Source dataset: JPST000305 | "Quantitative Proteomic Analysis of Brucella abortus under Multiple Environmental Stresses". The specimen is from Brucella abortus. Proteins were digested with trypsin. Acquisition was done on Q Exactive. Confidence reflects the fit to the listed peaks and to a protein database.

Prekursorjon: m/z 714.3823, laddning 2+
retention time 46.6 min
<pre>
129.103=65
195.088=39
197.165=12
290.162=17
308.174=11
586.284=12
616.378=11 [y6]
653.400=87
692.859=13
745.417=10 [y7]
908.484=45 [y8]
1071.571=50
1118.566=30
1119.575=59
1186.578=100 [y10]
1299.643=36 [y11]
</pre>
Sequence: KIDYYEALGVTR
Match confidence: 90%
Formula: C65H102N16O20 | Theoretical neutral mass: 1426.7456 Da | Mass error: +3.1 ppm | Intensity explained: 34% | Cleavages seen: 5 of 11 | Protein match: Chaperone protein DnaJ (dnaJ, Q57AD6) | Protein's organism: Brucella abortus